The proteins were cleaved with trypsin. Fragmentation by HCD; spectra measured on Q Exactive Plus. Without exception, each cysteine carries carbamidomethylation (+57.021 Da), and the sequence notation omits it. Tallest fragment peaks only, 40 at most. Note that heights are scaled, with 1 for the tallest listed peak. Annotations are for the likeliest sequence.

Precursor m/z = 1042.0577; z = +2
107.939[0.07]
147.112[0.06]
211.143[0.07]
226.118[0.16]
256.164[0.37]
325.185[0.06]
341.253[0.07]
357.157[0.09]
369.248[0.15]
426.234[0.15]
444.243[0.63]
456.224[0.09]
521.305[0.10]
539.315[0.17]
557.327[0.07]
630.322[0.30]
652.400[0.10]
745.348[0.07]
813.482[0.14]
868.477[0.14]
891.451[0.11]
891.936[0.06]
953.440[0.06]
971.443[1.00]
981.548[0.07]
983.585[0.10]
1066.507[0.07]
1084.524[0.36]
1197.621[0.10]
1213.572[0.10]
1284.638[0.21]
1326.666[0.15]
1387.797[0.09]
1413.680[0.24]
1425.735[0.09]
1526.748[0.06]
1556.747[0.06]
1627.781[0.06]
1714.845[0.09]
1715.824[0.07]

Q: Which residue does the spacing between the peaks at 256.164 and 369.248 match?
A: For a gap of 113.084, the match is leucine or isoleucine (L/I), with residue mass 113.084.

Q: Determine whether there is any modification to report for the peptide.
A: No modifications to list.

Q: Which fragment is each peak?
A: 147.112 is y1, 211.143 is int(LP), 256.164 is b3, 341.253 is a4, 369.248 is b4, 426.234 is y4-H2O, 444.243 is y4, 539.315 is b6-H2O, 557.327 is b6, 630.322 is y5, 652.400 is b7-H2O, 745.348 is y6, 868.477 is b9-H2O, 953.440 is y8-H2O, 971.443 is y8, 981.548 is b10-H2O, 1066.507 is y9-H2O, 1084.524 is y9, 1284.638 is y11, 1413.680 is y12, 1714.845 is y15

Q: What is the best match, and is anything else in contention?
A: {"AALLSTIESLLPEDWPAEK": "very likely, 90%"}

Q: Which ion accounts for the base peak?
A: The ion at m/z 971.443 is y8, corresponding to the last 8 residues (PEDWPAEK), charge 1+.

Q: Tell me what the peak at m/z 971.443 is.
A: mz=971.443; ion=y8; description=the last 8 residues (PEDWPAEK), charge 1+

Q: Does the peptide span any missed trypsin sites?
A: No, none.

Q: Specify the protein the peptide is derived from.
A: Globin domain-containing protein (AXG93_1112s1240, A0A176WAI3), residues 204 to 222; number of other genes with the same peptide: 1.